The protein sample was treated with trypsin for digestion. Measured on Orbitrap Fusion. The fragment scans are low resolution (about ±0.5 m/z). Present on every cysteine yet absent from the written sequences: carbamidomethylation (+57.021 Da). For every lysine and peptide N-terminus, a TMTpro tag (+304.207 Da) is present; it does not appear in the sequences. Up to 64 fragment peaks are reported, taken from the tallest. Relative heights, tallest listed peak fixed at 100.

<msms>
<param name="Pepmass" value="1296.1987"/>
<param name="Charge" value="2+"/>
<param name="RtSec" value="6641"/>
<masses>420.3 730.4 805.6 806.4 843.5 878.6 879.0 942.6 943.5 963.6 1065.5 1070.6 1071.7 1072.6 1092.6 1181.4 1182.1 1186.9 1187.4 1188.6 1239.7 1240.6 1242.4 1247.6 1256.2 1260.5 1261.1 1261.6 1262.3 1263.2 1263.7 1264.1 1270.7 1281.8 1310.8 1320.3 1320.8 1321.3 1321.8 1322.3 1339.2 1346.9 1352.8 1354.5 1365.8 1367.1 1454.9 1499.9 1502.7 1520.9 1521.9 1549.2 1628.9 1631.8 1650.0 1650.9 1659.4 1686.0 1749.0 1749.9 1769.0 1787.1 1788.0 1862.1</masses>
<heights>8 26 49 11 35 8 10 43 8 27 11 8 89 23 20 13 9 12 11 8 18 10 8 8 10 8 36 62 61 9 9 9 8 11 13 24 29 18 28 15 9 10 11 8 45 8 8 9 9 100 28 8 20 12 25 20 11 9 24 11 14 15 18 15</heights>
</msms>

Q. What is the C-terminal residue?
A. K = lysine.

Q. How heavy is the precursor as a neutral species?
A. M = (m/z − 1.00728) × 2 = 2590.383 Da.

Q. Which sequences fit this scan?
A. DFYIVEPLAFEGTPEQK
Confidence: almost certain
Alternatives: nothing close

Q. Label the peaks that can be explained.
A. 420.3 is b(1), 730.4 is b(3), 805.6 is y(4), 806.4 is y(4) isotope, 843.5 is b(4), 942.6 is b(5), 943.5 is b(5) isotope, 963.6 is y(6), 1071.7 is b(6), 1072.6 is b(6) isotope, 1092.6 is y(7), 1239.7 is y(8), 1240.6 is y(8) isotope, 1263.7 is b(8)-H2O, 1281.8 is b(8), 1310.8 is y(9), 1352.8 is b(9), 1499.9 is b(10), 1520.9 is y(11), 1521.9 is y(11) isotope, 1628.9 is b(11), 1650.0 is y(12), 1650.9 is y(12) isotope, 1686.0 is b(12), 1749.0 is y(13), 1749.9 is y(13) isotope, 1769.0 is b(13)-H2O, 1787.1 is b(13), 1788.0 is b(13) isotope, 1862.1 is y(14)

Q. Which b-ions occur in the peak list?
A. b1, b3, b4, b5, b6, b8, b9, b10, b11, b12 and b13.

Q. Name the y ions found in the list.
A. y4, y6, y7, y8, y9, y11, y12, y13 and y14.

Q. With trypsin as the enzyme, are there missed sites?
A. No.